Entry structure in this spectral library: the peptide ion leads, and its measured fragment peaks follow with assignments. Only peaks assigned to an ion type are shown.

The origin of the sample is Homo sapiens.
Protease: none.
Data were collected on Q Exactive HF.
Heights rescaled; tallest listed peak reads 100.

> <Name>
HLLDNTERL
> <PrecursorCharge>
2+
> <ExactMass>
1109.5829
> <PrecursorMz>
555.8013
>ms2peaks
84.05, 5 <imm(E-H2O)>
86.10, 99 <imm(L/I)>
102.06, 2 <imm(E)>
110.07, 94 <imm(H)>
132.10, 3 <y1>
199.18, 46 <int(LL-CO)>
223.16, 55 <a2>
227.18, 11 <int(LL)>
251.15, 67 <b2>
288.20, 6 <y2>
342.20, 7 <int(LLD)>
346.22, 8 <b3-H2O>
364.24, 5 <b3>
479.26, 5 <b4>
632.34, 20 <y5>
747.36, 33 <y6>
860.45, 100 <y7>
973.54, 42 <y8>
END
Match confidence: near certain, 98%

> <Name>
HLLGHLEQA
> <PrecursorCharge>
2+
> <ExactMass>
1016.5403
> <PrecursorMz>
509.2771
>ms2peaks
84.05, 23 <imm(E-H2O)>
86.10, 100 <imm(L/I)>
101.07, 25 <imm(Q)>
102.06, 12 <imm(E)>
200.10, 46 <y2-H2O>
201.09, 42 <y2-NH3>
218.11, 32 <y2>
223.16, 56 <a2>
251.15, 58 <b2>
308.17, 22 <int(LGH)>
330.13, 10 <y3-NH3>
346.22, 11 <b3-H2O>
400.73, 15 <b7^2+>
421.26, 26 <b4>
530.32, 18 <a5>
558.32, 70 <b5>
643.40, 14 <a6>
671.40, 15 <b6>
767.41, 18 <y7>
800.44, 17 <b7>
END
Match confidence: near certain, 99%